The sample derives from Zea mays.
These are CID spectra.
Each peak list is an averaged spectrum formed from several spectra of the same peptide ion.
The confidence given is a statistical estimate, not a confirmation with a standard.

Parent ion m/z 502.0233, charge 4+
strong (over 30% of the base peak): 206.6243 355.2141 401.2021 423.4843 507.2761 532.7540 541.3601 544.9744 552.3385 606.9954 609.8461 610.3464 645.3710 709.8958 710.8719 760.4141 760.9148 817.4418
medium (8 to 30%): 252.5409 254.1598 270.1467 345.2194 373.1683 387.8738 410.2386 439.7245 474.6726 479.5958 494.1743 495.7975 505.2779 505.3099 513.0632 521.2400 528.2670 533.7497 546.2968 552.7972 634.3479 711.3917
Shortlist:
#1 SVGELTEADLEGKRVFVR | 0.90
Modified residues: none
Formula: C87H145N25O29
Calculated monoisotopic mass: 2004.0640 Da
Matched peaks:
b4: 373.1683
GELT internal: 401.2021
y8^2+: 495.7975
y13^3+: 507.2761
y14^3+: 544.9744
y9^2+: 552.3385
y16^3+: 606.9954
y10^2+: 609.8461
y10^2+ M+1: 610.3464
y11^2+: 645.3710
y12^2+: 709.8958
y13^2+: 760.4141
y13^2+ M+1: 760.9148